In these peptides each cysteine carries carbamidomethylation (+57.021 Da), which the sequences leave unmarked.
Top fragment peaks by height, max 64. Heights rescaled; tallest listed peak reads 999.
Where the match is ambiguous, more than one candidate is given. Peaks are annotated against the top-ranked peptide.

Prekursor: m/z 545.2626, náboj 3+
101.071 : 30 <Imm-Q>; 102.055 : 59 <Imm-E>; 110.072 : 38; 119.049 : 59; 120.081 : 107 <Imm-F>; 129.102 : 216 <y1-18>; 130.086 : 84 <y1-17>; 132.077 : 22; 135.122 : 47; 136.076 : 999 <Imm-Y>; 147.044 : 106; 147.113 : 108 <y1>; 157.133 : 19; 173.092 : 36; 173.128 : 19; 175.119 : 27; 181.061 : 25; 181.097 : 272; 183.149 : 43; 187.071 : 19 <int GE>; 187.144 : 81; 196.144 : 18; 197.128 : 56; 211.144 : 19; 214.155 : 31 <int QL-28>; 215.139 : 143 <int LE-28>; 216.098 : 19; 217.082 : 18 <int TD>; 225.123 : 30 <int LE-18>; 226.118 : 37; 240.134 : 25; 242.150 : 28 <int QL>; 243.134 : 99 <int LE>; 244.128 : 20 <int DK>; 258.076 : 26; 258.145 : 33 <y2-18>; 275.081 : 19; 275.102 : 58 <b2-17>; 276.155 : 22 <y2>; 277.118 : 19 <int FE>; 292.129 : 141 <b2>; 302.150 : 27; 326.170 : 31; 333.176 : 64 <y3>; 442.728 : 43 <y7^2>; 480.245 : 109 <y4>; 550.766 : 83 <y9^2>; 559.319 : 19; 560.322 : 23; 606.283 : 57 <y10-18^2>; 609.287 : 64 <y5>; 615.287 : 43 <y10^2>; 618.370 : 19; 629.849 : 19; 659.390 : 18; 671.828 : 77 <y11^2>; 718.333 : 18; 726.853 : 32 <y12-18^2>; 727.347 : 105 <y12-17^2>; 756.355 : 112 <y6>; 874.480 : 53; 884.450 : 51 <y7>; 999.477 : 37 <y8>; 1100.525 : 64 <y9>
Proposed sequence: YQLETDKFEFGEK [99%]
PTMs: none; Precursor error: -0.7 ppm; Bond coverage: 11 of 12; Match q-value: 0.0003; From protein: Troponin T, fast skeletal muscle (Tnnt3, Q9QZ47); Protein positions: 222-234; Organism: Mus musculus; Order not fixed by the main ion series: Y1-Q2

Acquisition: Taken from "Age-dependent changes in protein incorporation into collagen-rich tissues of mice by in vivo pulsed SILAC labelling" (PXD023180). Source organism: Mus musculus. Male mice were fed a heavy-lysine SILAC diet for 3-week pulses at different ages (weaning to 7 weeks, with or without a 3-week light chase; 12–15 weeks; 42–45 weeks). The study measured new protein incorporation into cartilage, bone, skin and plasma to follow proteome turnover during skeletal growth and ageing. Sample details: treatment: pulsed SILAC heavy lysine diet. Peptides were produced with trypsin as the protease. Fragmentation was done with HCD.